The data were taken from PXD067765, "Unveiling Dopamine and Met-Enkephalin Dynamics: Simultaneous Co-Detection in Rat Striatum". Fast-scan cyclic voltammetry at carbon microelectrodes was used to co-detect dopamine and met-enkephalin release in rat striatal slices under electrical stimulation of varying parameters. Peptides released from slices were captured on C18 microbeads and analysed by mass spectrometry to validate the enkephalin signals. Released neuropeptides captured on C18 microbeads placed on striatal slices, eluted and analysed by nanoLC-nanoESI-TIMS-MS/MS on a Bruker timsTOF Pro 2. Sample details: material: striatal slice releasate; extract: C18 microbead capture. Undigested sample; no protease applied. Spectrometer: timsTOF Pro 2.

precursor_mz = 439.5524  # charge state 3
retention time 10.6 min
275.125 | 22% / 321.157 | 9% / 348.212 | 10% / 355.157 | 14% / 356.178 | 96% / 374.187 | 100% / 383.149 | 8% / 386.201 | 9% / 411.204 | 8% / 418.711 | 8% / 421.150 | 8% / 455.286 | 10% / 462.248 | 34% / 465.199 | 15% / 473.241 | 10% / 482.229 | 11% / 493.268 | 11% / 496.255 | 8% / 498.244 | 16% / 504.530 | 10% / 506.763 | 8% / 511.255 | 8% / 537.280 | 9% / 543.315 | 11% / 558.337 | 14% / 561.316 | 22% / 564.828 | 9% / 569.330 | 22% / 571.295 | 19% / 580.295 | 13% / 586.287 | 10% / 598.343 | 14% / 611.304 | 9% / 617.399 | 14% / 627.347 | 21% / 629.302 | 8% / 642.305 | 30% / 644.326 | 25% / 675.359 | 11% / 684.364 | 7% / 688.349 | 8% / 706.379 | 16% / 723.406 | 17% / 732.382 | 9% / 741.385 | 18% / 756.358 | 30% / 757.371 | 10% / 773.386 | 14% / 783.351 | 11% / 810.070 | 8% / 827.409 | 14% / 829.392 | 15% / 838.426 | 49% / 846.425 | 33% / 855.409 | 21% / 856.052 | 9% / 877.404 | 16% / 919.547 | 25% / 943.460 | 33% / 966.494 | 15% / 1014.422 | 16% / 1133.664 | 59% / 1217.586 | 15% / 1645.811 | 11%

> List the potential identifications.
{"HHVPGGGNVKIDS": "near certain"}

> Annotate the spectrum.
m/z 275.125: b2
m/z 356.178: b3-H2O
m/z 374.187: b3
m/z 386.201: y8-H2O²⁺
m/z 455.286: internal-NVKI
m/z 462.248: y4
m/z 482.229: internal-PGGGNV
m/z 543.315: y5-H2O
m/z 561.316: y5
m/z 642.305: b7
m/z 675.359: y6
m/z 732.382: y7
m/z 756.358: b8
m/z 757.371: b8 M+1
m/z 827.409: a9
m/z 829.392: y9-NH3
m/z 846.425: y9
m/z 855.409: b9
m/z 943.460: y10
m/z 966.494: b10-NH3

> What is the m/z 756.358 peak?
mz=756.358; ion=b8; description=the first 8 residues (HHVPGGGN), charge 1+

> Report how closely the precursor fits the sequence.
The computed m/z is 439.5617; the error is therefore -21.2 ppm.

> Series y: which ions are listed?
y4, y5, y6, y7, y9 and y10.

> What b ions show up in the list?
b2, b3, b7, b8 and b9.